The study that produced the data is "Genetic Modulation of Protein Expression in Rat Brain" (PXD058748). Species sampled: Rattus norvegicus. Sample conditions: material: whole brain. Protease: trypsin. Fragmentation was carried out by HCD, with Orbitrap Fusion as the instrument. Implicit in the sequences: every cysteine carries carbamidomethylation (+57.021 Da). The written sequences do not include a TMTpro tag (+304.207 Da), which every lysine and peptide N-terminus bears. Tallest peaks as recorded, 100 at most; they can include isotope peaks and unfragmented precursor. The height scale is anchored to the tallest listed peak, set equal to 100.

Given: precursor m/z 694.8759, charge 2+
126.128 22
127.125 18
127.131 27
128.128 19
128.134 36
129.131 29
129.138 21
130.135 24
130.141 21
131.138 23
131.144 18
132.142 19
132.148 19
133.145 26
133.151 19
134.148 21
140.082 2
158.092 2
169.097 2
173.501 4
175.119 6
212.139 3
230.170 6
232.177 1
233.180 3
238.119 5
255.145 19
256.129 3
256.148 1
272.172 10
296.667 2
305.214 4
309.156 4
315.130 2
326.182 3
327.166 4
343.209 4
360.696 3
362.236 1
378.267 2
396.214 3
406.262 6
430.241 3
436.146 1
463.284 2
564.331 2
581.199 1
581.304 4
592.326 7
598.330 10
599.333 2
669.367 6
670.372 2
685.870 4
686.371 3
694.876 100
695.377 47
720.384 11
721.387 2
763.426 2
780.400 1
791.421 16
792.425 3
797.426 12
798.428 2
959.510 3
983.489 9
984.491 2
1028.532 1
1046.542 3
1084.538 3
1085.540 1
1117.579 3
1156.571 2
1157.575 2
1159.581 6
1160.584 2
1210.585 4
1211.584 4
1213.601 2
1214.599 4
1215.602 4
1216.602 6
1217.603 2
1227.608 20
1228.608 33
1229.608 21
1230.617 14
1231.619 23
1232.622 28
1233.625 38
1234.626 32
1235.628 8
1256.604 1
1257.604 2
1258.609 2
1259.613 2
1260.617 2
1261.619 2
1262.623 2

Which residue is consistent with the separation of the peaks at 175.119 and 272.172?
The gap equals 97.053 and corresponds to proline (P), which has a residue mass of 97.053.

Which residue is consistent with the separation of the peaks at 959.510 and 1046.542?
The observed gap, 87.032, agrees with the residue mass of serine (S), 87.032.

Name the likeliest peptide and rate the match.
TGEQAPASAPR (confidence 0.99)

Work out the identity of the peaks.
175.12: y1; 272.17: y2; 343.21: y3; 430.24: y4; 598.33: y6; 669.37: y7; 797.43: y8; 983.49: y10; 406.26: b1; 463.28: b2; 592.33: b3; 720.38: b4; 791.42: b5; 959.51: b7; 1046.54: b8; 1117.58: b9; 158.09: y1-NH3; 255.15: y2-NH3; 326.18: y3-NH3; 581.30: y6-NH3; 780.40: y8-NH3; 1028.53: b8-H2O; 378.27: a1; 564.33: a3; 763.43: a5; 685.87: precursor-H2O++; 694.88: precursor++; 238.12: int PAS-H2O; 256.13: int PAS; 315.13: int GEQ; 327.17: int APAS; 305.21: tag ion; 126.13: reporter ion; 127.13: reporter ion; 127.13: reporter ion; 128.13: reporter ion; 128.13: reporter ion; 129.13: reporter ion; 129.14: reporter ion; 130.14: reporter ion; 130.14: reporter ion; 131.14: reporter ion; 131.14: reporter ion; 132.14: reporter ion; 132.15: reporter ion; 133.15: reporter ion; 133.15: reporter ion; 134.15: reporter ion; 256.15: y2-NH3 isotope; 599.33: y6 isotope; 670.37: y7 isotope; 686.37: precursor-H2O++ isotope; 695.38: precursor++ isotope; 721.39: b4 isotope; 792.43: b5 isotope; 798.43: y8 isotope; 984.49: y10 isotope

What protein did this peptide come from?
Receptor-type tyrosine-protein phosphatase S (Ptprs, Q64605), residues 408 to 418 (shared; other genes: 3).

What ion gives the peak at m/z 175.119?
It is y1 at m/z 175.119: the last residue (R), charge 1+.

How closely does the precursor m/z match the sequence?
A theoretical m/z of 694.8763 puts the error at -0.6 ppm.

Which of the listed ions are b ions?
b1, b2, b3, b4, b5, b7, b8 and b9.